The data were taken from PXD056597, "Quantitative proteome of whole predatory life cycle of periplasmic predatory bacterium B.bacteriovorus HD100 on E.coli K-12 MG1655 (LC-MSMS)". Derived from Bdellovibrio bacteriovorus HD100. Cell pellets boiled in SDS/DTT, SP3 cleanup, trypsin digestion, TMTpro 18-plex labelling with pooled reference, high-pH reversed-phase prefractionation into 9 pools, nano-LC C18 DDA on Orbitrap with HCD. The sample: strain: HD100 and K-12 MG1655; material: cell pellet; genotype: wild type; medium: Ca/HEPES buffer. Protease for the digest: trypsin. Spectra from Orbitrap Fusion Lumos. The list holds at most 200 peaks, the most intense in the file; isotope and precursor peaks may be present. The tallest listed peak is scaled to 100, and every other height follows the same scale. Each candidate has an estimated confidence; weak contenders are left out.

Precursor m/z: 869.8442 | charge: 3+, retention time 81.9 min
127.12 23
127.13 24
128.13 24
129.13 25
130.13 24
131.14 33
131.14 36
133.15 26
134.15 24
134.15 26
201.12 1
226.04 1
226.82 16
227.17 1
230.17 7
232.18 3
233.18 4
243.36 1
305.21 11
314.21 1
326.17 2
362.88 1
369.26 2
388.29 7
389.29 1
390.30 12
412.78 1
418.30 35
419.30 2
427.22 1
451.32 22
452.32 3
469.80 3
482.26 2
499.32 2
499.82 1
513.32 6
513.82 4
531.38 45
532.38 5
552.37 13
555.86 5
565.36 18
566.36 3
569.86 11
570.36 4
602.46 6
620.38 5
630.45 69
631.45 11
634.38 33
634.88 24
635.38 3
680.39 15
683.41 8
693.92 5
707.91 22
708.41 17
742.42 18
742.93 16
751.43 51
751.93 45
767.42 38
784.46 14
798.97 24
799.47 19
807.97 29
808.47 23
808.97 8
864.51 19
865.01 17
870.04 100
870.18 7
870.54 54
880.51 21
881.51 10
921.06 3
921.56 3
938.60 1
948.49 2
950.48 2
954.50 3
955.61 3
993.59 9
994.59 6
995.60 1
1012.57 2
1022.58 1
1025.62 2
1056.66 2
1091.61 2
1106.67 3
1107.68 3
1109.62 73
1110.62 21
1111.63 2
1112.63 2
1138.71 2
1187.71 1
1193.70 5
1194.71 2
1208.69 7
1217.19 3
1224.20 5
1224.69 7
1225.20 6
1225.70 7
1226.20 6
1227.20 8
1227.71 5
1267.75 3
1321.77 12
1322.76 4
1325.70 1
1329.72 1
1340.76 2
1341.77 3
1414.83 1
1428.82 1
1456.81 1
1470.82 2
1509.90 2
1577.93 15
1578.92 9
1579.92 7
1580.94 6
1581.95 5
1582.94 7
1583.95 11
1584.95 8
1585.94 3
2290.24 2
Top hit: [TMTpro]-K[TMTpro]SNSLEFSLLLSDNK[TMTpro] - high, 99%
Error: +0.3 ppm; Source protein: Outer membrane protein beta-barrel domain-containing protein (Bd0101, Q6MRH9); Observed mass: 2606.511 Da
Matched peaks: tag reporter 127.12, tag reporter 127.13, tag reporter 128.13, tag reporter 129.13, tag reporter 130.13, tag reporter 131.14, tag reporter 131.14, tag reporter 133.15, tag reporter 134.15, tag reporter 134.15, internal SL 201.12, internal LL 227.17, tag ion 305.21, internal SLL 314.21, b1++ 369.26, b2++ 412.78, y1 451.32, y1 iso1 452.32, b3++ 469.80, b4++ 513.32, b4++ iso1 513.82, y2 565.36, y2 iso1 566.36, b5++ 569.86, b5++ iso1 570.36, b6++ 634.38, b6++ iso1 634.88, b6++ iso2 635.38, y3 680.39, b7++ 707.91, b7++ iso1 708.41, b8-H2O++ 742.42, b8-H2O++ iso1 742.93, b8++ 751.43, b8++ iso1 751.93, y4 767.42, b9-H2O++ 798.97, b9-H2O++ iso1 799.47, b9++ 807.97, b9++ iso1 808.47, b9++ iso2 808.97, b10++ 864.51, b10++ iso1 865.01, y5 880.51, y5 iso1 881.51, b11++ 921.06, b11++ iso1 921.56, b3 938.60, y6 993.59, y6 iso1 994.59, y6 iso2 995.60, b4 1025.62, y7 1106.67, y7 iso1 1107.68, b5 1138.71, y8 1193.70, y8 iso1 1194.71, b6 1267.75, y9 1340.76, y9 iso1 1341.77
Likely co-fragmented peptide: [TMTpro]-ILVPEVTMTK[TMTpro] (2+), giving b2 531.38, y2 552.37, b3 630.45, y3 683.41, y4 784.46, b6 955.61, y6 1012.57, b7 1056.66, y7 1109.62, y8 1208.69, y9 1321.77